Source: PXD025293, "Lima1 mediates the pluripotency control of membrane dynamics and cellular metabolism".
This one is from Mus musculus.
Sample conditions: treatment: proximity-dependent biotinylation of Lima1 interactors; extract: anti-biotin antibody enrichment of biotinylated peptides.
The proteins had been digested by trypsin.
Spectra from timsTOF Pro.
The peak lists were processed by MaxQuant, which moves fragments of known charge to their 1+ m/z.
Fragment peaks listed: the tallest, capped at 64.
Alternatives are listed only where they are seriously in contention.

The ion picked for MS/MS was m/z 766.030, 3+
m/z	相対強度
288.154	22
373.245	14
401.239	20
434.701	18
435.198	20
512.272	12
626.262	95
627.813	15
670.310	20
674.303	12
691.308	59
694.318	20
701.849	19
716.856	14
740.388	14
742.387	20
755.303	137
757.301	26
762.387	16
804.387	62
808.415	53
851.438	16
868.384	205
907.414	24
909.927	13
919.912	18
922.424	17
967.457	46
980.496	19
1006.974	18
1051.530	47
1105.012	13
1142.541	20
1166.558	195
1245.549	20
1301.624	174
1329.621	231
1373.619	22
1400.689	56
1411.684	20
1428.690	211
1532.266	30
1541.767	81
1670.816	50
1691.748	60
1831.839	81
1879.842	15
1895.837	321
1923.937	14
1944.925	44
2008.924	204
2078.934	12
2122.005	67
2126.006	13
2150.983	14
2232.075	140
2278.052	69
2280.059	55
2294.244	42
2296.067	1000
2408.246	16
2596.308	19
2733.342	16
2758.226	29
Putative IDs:
1. SSLLGFHTHADYVLEM[Oxidation]NM[Oxidation]AK	99%
Modified residues: oxidation on M16 and oxidation on M18
Backbone bonds with an ion: 15 of 19
From protein: Thimet oligopeptidase (Thop1, Q8C1A5)
Protein positions: 267-286
Species: Mus musculus
Precursor neutral mass: 2295.068 Da
Stretches of unproven order: T8-H9, M16-M18, A19-K20
Peak assignments: 626.26 = y5, 755.30 = y6 +E, 868.38 = y7 +L, 434.70 = y7²⁺, 967.46 = y8 +V, 1245.55 = y10 +DY, 1691.75 = y14, 919.91 = y15²⁺ +F, 1895.84 = y16 +G, 2008.92 = y17 +L, 670.31 = y17³⁺, 2122.01 = y18 +L, 1105.01 = y19²⁺ +S, 288.15 = b3 +SSL, 401.24 = b4 +L, 742.39 = b7 +GFH, 980.50 = b9 +TH, 1051.53 = b10 +A, 1166.56 = b11 +D, 1329.62 = b12 +Y, 1428.69 = b13 +V, 1541.77 = b14 +L, 1670.82 = b15 +E, 2078.93 = b18 +M[Oxidation]NM[Oxidation], 691.31 = y6-CH4SO, 804.39 = y7-CH4SO, 1831.84 = y16-CH4SO, 1944.93 = y17-CH4SO, 762.39 = b14-H2O²⁺, 373.25 = a4, 1301.62 = a12, 1400.69 = a13, 2296.07 = precursor